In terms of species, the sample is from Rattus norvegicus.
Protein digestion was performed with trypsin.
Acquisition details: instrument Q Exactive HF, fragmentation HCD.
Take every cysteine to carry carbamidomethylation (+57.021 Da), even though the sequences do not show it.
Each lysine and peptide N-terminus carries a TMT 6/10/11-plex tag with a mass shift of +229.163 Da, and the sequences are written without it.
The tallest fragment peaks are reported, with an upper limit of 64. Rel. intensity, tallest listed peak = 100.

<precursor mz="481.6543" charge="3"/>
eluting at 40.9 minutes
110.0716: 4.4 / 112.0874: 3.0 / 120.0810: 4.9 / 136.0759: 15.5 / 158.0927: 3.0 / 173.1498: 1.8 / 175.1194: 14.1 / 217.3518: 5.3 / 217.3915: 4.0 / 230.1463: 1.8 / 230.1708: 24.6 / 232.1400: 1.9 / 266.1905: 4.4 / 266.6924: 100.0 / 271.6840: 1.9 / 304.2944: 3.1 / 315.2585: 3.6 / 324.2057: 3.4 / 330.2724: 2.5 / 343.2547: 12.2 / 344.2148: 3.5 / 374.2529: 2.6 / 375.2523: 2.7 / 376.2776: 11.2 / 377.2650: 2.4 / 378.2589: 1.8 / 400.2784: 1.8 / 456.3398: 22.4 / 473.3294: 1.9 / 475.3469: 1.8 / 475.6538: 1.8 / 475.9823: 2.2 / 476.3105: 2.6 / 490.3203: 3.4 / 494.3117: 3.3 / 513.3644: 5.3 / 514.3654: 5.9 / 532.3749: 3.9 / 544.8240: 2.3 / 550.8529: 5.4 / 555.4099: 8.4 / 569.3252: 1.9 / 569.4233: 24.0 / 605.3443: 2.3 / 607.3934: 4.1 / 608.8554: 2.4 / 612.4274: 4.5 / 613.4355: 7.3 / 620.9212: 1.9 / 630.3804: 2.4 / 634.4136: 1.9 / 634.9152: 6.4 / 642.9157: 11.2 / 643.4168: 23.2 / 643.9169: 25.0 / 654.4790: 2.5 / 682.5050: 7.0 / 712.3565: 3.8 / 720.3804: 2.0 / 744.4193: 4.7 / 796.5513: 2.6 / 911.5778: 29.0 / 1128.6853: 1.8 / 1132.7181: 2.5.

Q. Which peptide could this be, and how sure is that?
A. LLLLNDKR, 99%

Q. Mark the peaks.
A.
  112.0874 imm. R-NH3
  158.0927 y1-NH3+
  175.1194 y1+
  230.1708 cleaved tag
  266.6924 y2++
  315.2585 a1+
  324.2057 y3++
  343.2547 b1+
  456.3398 b2+
  475.6538 precursor-H2O+++
  475.9823 precursor-NH3+++
  494.3117 y6++
  514.3654 y2-H2O+
  532.3749 y2+
  550.8529 y7++
  569.4233 b3+
  630.3804 y3-NH3+
  634.9152 b7++
  682.5050 b4+
  744.4193 y4-NH3+
  796.5513 b5+
  911.5778 b6+